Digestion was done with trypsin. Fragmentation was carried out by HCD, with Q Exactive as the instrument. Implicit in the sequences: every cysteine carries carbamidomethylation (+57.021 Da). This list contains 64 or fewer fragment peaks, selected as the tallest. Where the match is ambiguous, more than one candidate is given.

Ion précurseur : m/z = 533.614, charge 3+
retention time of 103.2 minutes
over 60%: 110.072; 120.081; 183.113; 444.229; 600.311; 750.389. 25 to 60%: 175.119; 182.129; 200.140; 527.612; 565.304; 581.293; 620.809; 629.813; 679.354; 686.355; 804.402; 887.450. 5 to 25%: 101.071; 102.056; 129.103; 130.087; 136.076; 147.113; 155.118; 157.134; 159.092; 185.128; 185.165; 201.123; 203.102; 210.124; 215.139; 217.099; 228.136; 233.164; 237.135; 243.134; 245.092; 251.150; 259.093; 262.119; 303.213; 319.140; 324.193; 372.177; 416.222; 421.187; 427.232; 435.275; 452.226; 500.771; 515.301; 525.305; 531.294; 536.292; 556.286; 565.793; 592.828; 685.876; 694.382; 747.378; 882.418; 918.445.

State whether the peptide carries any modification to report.
No.

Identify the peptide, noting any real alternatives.
* QVLEEIHANLYNR, probability 0.99

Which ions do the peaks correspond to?
175.119 [y1]; 452.226 [y3]; 679.354 [y5]; 750.389 [y6]; 887.450 [y7]; 444.229 [y7^2]; 500.771 [y8^2]; 629.813 [y10^2]; 686.355 [y11^2]; 228.136 [b2]; 556.286 [y9-H2O^2]; 620.809 [y10-H2O^2]; 210.124 [b2-H2O]; 324.193 [b3-NH3]; 581.293 [b5-H2O]; 694.382 [b6-H2O]; 416.222 [b7-H2O^2]; 565.793 [b10-NH3^2]; 101.071 [a1]; 200.140 [a2]; 527.612 [prec-H2O^3]; 215.139 [int LE-CO]; 243.134 [int LE]; 251.150 [int IH]; 259.093 [int EE]; 372.177 [int LEE]; 102.056 [Imm-E]; 110.072 [Imm-H]; 136.076 [Imm-Y]

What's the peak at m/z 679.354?
Assignment for m/z 679.354: y5, i.e. the last 5 residues (NLYNR), charge 1+.

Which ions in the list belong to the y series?
y1, y3, y5, y6, y7, y8, y10 and y11.